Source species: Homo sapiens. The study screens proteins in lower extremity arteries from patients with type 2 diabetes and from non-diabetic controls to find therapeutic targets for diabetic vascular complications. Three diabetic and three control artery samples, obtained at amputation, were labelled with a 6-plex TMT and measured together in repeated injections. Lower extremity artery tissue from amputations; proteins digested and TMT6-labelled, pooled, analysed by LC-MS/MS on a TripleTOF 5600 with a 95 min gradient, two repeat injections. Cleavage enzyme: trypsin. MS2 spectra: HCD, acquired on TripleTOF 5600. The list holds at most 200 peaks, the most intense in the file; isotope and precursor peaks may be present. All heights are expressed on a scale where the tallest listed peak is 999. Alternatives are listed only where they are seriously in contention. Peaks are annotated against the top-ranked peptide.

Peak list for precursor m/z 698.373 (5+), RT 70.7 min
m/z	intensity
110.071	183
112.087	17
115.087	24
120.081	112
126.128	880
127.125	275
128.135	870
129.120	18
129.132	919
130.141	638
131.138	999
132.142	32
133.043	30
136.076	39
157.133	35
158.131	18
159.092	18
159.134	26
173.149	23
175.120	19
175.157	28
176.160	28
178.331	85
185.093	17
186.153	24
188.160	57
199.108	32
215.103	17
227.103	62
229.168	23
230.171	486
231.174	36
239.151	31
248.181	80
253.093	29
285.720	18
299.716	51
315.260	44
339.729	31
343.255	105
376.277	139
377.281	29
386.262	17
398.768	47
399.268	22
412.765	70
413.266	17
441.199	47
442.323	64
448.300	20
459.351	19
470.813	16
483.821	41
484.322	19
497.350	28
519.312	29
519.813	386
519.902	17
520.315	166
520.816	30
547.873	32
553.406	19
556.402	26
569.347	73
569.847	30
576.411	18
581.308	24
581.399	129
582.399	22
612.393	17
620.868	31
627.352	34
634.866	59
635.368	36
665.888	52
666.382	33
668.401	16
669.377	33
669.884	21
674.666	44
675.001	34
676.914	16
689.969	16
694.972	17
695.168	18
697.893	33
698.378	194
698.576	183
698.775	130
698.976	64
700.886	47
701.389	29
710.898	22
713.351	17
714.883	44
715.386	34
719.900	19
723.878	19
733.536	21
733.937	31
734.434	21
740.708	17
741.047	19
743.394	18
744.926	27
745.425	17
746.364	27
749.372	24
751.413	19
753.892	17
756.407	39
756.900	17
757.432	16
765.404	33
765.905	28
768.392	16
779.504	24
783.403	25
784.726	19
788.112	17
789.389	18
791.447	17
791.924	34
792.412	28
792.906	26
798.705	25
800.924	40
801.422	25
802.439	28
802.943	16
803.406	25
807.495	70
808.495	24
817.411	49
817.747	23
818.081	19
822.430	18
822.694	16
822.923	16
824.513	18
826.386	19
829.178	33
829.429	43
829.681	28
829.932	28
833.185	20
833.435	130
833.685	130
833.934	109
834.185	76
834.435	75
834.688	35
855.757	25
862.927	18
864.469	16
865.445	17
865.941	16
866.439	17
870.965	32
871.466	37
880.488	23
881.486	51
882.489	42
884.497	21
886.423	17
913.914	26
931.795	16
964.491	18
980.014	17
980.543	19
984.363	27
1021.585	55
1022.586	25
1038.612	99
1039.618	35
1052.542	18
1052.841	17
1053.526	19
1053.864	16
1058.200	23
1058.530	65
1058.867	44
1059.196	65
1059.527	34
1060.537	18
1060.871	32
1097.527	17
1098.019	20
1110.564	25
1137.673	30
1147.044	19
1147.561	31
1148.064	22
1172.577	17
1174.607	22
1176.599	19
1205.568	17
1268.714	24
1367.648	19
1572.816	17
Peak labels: 131.138 [reporter], 129.132 [reporter], 126.128 [reporter], 128.135 [reporter], 130.141 [reporter], 230.171 [intact tag], 519.813 [b7^2], 127.125 [reporter], 698.378 [parent^5], 110.071 [imm H], 698.576 [parent^5 M+1], 520.315 [b7^2 M+1], 376.277 [y1], 698.775 [parent^5 M+2], 581.399 [b3-NH3], 120.081 [imm F], 343.255 [b1], 1038.612 [b7], 569.347 [b8^2], 807.495 [b5-NH3], 412.765 [b5^2], 442.323 [b2], 698.976 [parent^5 M+3], 227.103 [internal PE], 634.866 [b9^2], 1021.585 [b7-NH3], 299.716 [b3^2], 817.411 [y16^3], 441.199 [internal PEVD], 714.883 [b10^2], 674.666 [b15^3], 315.260 [a1], 800.924 [b12^2], 756.407 [b11-H2O^2], 871.466 [y10^2 M+1], 231.174 [intact tag M+1], 635.368 [b9^2 M+1], 1039.618 [b7 M+1], 675.001 [b15^3 M+1], 715.386 [b10^2 M+1], 791.924 [b12-H2O^2], 765.404 [b11^2], 547.873 [y5^2], 132.142 [reporter M+1], 199.108 [internal PE-CO], 870.965 [y10^2], 733.937 [y8^2], 339.729 [b4-NH3^2], 133.043 [imm C(cam)], 569.847 [b8^2 M+1], 520.816 [b7^2 M+2], 377.281 [y1 M+1], 792.412 [b12-NH3^2], 802.439 [y9^2], 497.350 [y4^2], 765.905 [b11^2 M+1], 792.906 [b12-NH3^2 M+1], 855.757 [y17^3], 1110.564 [y14^2], 798.705 [b18^3], 801.422 [b12^2 M+1], 1022.586 [b7-NH3 M+1], 808.495 [b5-NH3 M+1], 817.747 [y16^3 M+1], 582.399 [b3-NH3 M+1], 733.536 [y2], 734.434 [y8^2 M+1], 818.081 [y16^3 M+2], 741.047 [y14^3 M+1], 695.168 [parent-NH3^5 M+1], 824.513 [b5], 612.393 [y6^2], 740.708 [y14^3], 694.972 [parent-NH3^5], 112.087 [imm R-NH3], 413.266 [b5^2 M+1], 215.103 [internal VD], 802.943 [y9^2 M+1], 676.914 [y7^2], 668.401 [y7-NH3^2], 931.795 [y19^3]
What it could be:
- [TMT6plex]-LVRPEVDVMC[Carbamidomethyl]TAFHDNEETFLK[TMT6plex]K[TMT6plex] and a sodium ion in place of a proton (+21.982 Da), position not fixed by the fragments (confidence 90%)
Protein match: Albumin (ALB, P02768)
Location: 139-161
Protein's organism: Homo sapiens
Measured neutral mass: 3486.829 Da